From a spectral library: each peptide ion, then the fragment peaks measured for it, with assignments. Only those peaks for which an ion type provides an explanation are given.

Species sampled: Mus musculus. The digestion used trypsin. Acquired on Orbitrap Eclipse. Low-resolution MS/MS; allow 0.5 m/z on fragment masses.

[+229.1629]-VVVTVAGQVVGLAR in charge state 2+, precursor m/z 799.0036
Masse 228.22, Int. 5 (y2-H2O)
Masse 229.13, Int. 14 (y2-NH3)
Masse 246.16, Int. 4 (y2)
Masse 301.25, Int. 59 (a1)
Masse 329.28, Int. 100 (b1)
Masse 416.24, Int. 10 (y4)
Masse 428.30, Int. 80 (b2)
Masse 498.22, Int. 6 (y5-NH3)
Masse 499.41, Int. 8 (a3)
Masse 515.29, Int. 7 (y5)
Masse 527.39, Int. 39 (b3)
Masse 528.40, Int. 6 (b3 iso1)
Masse 610.45, Int. 17 (b4-H2O)
Masse 614.49, Int. 6 (y6)
Masse 628.45, Int. 29 (b4)
Masse 709.43, Int. 13 (b5-H2O)
Masse 727.49, Int. 31 (b5)
Masse 742.44, Int. 3 (y7)
Masse 789.97, Int. 7 (precursor-H2O(2+))
Masse 855.64, Int. 8 (b7)
Masse 870.49, Int. 31 (y9)
Masse 871.32, Int. 5 (y9 iso1)
Masse 969.56, Int. 18 (y10)
Masse 983.62, Int. 17 (b8)
Masse 1070.69, Int. 50 (y11)
Masse 1082.65, Int. 8 (b9)
Masse 1169.76, Int. 54 (y12)
Masse 1170.77, Int. 5 (y12 iso1)
Masse 1181.69, Int. 3 (b10)
Masse 1238.69, Int. 3 (b11)
Masse 1268.74, Int. 78 (y13)
Masse 1269.60, Int. 16 (y13 iso1)
Assignment confidence: secure

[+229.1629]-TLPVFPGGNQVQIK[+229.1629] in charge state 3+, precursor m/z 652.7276
Masse 331.22, Int. 27 (b1)
Masse 376.29, Int. 78 (y1)
Masse 377.32, Int. 16 (y1 iso1)
Masse 416.31, Int. 9 (a2)
Masse 426.30, Int. 7 (b2-H2O)
Masse 444.31, Int. 71 (b2)
Masse 445.34, Int. 19 (b2 iso1)
Masse 489.38, Int. 55 (y2)
Masse 490.44, Int. 18 (y2 iso1)
Masse 508.31, Int. 9 (y7(2+))
Masse 541.43, Int. 11 (b3)
Masse 600.43, Int. 29 (y3-NH3)
Masse 601.45, Int. 11 (y3-NH3 iso1)
Masse 617.42, Int. 82 (y3)
Masse 618.44, Int. 29 (y3 iso1)
Masse 640.47, Int. 83 (b4)
Masse 641.63, Int. 41 (b4 iso1)
Masse 716.49, Int. 34 (y4)
Masse 759.52, Int. 34 (a5)
Masse 787.54, Int. 100 (b5)
Masse 788.52, Int. 60 (b5 iso1)
Masse 827.50, Int. 3 (y5-NH3)
Masse 844.49, Int. 5 (y5)
Masse 845.52, Int. 3 (y5 iso1)
Masse 998.58, Int. 6 (b8)
Masse 999.60, Int. 4 (b8 iso1)
Masse 1072.58, Int. 3 (y8)
Masse 1112.63, Int. 5 (b9)
Masse 1169.65, Int. 3 (y9)
Masse 1240.72, Int. 3 (b10)
Masse 1241.76, Int. 3 (b10 iso1)
Assignment confidence: secure

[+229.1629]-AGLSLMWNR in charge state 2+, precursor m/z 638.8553
Masse 272.07, Int. 24 (y2-NH3)
Masse 273.10, Int. 25 (a1)
Masse 289.19, Int. 8 (y2)
Masse 301.14, Int. 47 (b1)
Masse 358.18, Int. 21 (b2)
Masse 443.36, Int. 22 (a3)
Masse 471.26, Int. 22 (b3)
Masse 530.30, Int. 8 (a4)
Masse 540.25, Int. 11 (b4-H2O)
Masse 558.31, Int. 58 (b4)
Masse 606.12, Int. 13 (y4)
Masse 630.09, Int. 33 (precursor-H2O(2+))
Masse 653.37, Int. 19 (b5-H2O)
Masse 671.50, Int. 100 (b5)
Masse 719.26, Int. 8 (y5)
Masse 802.38, Int. 95 (b6)
Masse 803.39, Int. 7 (b6 iso1)
Masse 806.35, Int. 19 (y6)
Masse 919.34, Int. 8 (y7)
Masse 960.43, Int. 10 (a7)
Masse 976.49, Int. 37 (y8)
Masse 988.52, Int. 17 (b7)
Masse 1102.62, Int. 36 (b8)
Masse 1103.50, Int. 18 (b8 iso1)
Assignment confidence: secure